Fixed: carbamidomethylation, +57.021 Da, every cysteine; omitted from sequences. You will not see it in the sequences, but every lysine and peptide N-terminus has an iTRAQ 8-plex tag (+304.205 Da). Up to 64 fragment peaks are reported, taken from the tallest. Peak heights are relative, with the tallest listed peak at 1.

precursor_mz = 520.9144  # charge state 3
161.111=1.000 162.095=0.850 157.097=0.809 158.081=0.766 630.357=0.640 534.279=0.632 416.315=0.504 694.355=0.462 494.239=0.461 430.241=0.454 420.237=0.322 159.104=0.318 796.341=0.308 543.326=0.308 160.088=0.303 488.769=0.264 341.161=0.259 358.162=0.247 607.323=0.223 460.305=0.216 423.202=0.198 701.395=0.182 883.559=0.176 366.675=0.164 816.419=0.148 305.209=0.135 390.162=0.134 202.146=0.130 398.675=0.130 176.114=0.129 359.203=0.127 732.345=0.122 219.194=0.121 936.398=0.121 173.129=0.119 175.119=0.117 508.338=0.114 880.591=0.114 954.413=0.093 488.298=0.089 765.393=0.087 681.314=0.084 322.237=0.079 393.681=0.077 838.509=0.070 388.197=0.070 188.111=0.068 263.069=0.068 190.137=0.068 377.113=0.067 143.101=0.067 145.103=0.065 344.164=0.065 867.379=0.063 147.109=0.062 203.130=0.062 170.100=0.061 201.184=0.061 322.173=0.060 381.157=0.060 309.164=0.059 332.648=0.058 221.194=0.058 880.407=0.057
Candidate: DNM(ox)DASLATM(ox)R (99%)
Backbone bonds with an ion: 9 of 10
Protein: Uncharacterized protein (PHATRDRAFT_34564, B7FV71)
Observed mass: 1559.721 Da
Stretches of unproven order: T9-M10
Fragment assignments:
630.36 y6-CH4SO
534.28 b2
694.36 y6
494.24 y4
430.24 y4-CH4SO
420.24 b1
796.34 b4
543.33 y5-CH4SO
607.32 y5
423.20 y3
701.40 y7-CH4SO
816.42 y8-CH4SO
359.20 y3-CH4SO
732.35 b4-CH4SO
936.40 b6-H2O
175.12 y1
954.41 b6
765.39 y7
681.31 b3
377.11 int. NM(ox)D
867.38 b5

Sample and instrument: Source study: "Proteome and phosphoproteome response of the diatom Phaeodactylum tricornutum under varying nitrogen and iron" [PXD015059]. Sample origin: Phaeodactylum tricornutum. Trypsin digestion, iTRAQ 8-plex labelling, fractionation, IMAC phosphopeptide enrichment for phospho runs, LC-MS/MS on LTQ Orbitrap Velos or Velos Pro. Conditions of this sample: material: cells. Peptides were generated by digestion with trypsin. Measured on LTQ Orbitrap Velos.